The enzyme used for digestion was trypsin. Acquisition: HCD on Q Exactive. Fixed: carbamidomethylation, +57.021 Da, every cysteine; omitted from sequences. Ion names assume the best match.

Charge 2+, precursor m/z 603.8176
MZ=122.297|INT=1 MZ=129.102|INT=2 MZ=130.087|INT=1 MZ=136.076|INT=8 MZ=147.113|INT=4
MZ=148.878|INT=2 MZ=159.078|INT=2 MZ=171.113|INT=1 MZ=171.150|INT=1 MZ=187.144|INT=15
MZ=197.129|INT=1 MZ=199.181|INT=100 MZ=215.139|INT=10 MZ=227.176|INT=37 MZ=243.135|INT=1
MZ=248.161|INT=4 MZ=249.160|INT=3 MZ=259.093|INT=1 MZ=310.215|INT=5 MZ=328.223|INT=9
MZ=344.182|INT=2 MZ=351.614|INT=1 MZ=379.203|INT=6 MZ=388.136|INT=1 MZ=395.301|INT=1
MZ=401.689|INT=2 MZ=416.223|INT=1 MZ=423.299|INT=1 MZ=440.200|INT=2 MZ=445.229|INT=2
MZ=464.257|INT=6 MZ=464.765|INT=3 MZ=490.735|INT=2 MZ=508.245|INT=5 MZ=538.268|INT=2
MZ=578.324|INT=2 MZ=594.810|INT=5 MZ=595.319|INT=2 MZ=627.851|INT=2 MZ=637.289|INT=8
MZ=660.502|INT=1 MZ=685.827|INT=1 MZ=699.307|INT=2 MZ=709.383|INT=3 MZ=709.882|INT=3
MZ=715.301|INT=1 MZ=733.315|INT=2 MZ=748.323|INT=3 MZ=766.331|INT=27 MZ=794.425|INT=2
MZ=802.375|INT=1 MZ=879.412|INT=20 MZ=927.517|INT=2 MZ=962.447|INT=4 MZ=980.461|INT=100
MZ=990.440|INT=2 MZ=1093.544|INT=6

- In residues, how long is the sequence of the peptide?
  Residue count: 10.

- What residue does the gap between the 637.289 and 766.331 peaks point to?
  The observed gap, 129.042, agrees with the residue mass of glutamate (E), 129.043.

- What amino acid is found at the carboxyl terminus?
  Lysine (K).

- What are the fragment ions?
  y1 +K at 147.113; y2 +T at 248.161; y3 +M at 379.203; y4 +E at 508.245; y5 +E at 637.289; y6 +E at 766.331; y7 +L at 879.412; y8 +T at 980.461; y8^2 at 490.735; y9 +I at 1093.544; b2 +LI at 227.176; b3 +T at 328.223; y1-H2O at 129.102; y1-NH3 at 130.087; y6-H2O at 748.323; y8-H2O at 962.447; y9-H2O^2 at 538.268; b3-H2O at 310.215; b4-H2O at 423.299; a2 at 199.181; p-H2O^2 at 594.810; int. IT-CO at 187.144; int. IT-H2O at 197.129; int. IT at 215.139; int. LE at 243.135; int. EE at 259.093; int. TLE at 344.182; int. EEE at 388.136

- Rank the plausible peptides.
  * LITLEEEMTK, near certain, 99%

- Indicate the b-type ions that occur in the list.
  b2 and b3.

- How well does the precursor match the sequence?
  That is an error of -0.6 ppm, since the calculated m/z is 603.8179.

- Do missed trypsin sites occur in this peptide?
  The peptide contains none.

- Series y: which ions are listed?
  y1, y2, y3, y4, y5, y6, y7, y8 and y9.